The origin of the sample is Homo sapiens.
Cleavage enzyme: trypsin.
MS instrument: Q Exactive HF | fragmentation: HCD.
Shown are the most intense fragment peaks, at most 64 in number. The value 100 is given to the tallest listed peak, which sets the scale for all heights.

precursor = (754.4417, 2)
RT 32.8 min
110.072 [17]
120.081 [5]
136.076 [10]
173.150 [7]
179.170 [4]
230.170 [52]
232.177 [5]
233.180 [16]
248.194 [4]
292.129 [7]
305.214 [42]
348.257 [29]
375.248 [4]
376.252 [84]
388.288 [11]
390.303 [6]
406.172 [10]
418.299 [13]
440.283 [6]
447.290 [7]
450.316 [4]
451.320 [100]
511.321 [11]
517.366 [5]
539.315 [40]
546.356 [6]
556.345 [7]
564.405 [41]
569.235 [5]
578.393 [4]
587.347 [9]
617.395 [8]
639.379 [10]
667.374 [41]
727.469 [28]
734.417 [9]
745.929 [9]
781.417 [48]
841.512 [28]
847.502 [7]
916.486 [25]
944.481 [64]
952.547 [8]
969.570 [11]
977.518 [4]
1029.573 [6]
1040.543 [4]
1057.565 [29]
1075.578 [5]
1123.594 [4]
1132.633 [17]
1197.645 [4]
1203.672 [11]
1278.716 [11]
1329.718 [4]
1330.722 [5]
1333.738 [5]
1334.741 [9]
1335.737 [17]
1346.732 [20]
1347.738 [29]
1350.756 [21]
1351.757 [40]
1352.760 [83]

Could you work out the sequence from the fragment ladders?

Precursor: m/z 754.4417; charge: 2+; neutral mass: 1506.869 Da.

y-ion ladder, read starting at the C-terminus, from H2O plus a proton (19.018):
y1 451.320: +432.302 = K(+304.21)
y2 564.405: +113.085 = L/I
y3 727.469: +163.064 = Y
y4 841.512: +114.043 = N
y5 969.570: +128.058 = Q
y6 1132.633: +163.063 = Y
Interval from the last y ion to the full peptide (MH+): 375.24 = A with the terminal +304.21

The b series goes from the N-terminus, and its starting value is a proton (1.007):
b1 376.252: +375.245 = A with the terminal +304.21
b2 539.315: +163.063 = Y
b3 667.374: +128.059 = Q
b4 781.417: +114.043 = N
b5 944.481: +163.064 = Y
b6 1057.565: +113.084 = L/I
Last b ion to whole peptide (MH+, less water): 432.30 = K(+304.21)

[+304.2071]-AYQNYIK[+304.2071] is the matched peptide, and its calculated mass is 1506.869 Da. The mass differences alone cannot distinguish L from I.

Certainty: 0.99
Ion assignments: 451.320 -> y1 | 564.405 -> y2 | 727.469 -> y3 | 841.512 -> y4 | 969.570 -> y5 | 1132.633 -> y6 | 376.252 -> b1 | 539.315 -> b2 | 667.374 -> b3 | 781.417 -> b4 | 944.481 -> b5 | 1057.565 -> b6 | 952.547 -> y5-NH3 | 1040.543 -> b6-NH3 | 348.257 -> a1 | 511.321 -> a2 | 639.379 -> a3 | 916.486 -> a5 | 1029.573 -> a6 | 745.929 -> p-NH3++ | 292.129 -> YQ internal | 406.172 -> YQN internal | 569.235 -> YQNY internal | 136.076 -> imm(Y) | 305.214 -> whole tag